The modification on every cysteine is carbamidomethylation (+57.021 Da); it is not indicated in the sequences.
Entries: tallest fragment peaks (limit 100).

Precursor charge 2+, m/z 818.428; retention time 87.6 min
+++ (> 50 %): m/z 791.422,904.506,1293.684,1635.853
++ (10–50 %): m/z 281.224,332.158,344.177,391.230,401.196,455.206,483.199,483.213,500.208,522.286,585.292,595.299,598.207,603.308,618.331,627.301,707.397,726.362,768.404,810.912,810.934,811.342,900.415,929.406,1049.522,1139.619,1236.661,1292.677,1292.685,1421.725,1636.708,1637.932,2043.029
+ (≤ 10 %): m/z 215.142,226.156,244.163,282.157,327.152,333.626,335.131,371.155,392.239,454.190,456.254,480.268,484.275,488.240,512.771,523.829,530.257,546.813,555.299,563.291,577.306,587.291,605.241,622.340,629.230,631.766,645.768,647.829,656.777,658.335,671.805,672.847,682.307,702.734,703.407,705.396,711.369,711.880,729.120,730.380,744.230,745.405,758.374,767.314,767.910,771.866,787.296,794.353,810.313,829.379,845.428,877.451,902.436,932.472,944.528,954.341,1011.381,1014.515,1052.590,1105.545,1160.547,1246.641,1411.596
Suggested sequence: TLEGPSFLSEALFPK
Confidence: 99%
Alternative assignments: nothing close
Modified residues: none
Calculated mass: 1634.8556 Da
Bond coverage: 10 of 14
Source protein: N-acetylated alpha-linked acidic dipeptidase like 2 (NAALADL2, A0AAA9TPQ2)
Residues: 623-637
Taxon: Bos taurus
Order taken from the database: P5-S6, E10-L12, P14-K15
Fragment annotation:
m/z 215.142: b2
m/z 244.163: y2
m/z 332.158: internal-PSF
m/z 344.177: b3
m/z 371.155: internal-EGPS
m/z 391.230: y3
m/z 401.196: b4
m/z 585.292: b6
m/z 618.331: y11++
m/z 711.369: y13++
m/z 767.910: y14++
m/z 791.422: y7
m/z 845.428: b8
m/z 904.506: y8
m/z 932.472: b9
m/z 1292.685: y12
m/z 1293.684: y12 13C
m/z 1421.725: y13
m/z 1635.853: precursor

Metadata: Derived from Bos taurus. Digestion: trypsin. Acquired on timsTOF.